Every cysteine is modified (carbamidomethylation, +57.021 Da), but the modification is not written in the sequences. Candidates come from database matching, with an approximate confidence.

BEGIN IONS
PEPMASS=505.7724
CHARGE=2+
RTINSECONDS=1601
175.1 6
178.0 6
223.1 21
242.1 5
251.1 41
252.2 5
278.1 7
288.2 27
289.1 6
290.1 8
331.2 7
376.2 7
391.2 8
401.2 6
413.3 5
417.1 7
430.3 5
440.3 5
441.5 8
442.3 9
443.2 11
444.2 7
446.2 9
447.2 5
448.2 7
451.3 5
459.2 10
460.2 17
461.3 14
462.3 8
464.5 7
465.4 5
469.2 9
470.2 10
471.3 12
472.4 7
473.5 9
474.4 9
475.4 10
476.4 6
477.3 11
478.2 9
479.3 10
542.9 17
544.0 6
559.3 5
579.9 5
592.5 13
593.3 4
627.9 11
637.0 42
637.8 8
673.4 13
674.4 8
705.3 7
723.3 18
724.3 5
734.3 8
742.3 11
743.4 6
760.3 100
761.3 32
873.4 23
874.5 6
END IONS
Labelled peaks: 175.1: y1 +R | 288.2: y2 +L | 417.1: y3 +E | 559.3: y5 +AA | 673.4: y6 +N | 760.3: y7 +S | 873.4: y8 +L | 251.1: b2 +HL | 723.3: b7 | 470.2: y4-H2O | 742.3: y7-H2O | 705.3: b7-H2O | 223.1: a2 | 724.3: b7 13C | 761.3: y7 13C | 874.5: y8 13C
Candidate peptides: {"HLSNAAELR": 0.99}
Modifications: none | Calculated mass: 1009.5305 Da | Backbone bonds with an ion: 7 of 8 | Neutral mass: 1009.530 Da | Order taken from the database: none

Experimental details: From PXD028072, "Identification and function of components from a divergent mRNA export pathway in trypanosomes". The origin of the sample is Trypanosoma cruzi Dm28c. Sample details: strain: Dm28c; genotype: wild type. The protein sample was treated with trypsin for digestion. Instrument of acquisition: LTQ Orbitrap XL ETD. Low-resolution MS/MS; allow 0.5 m/z on fragment masses.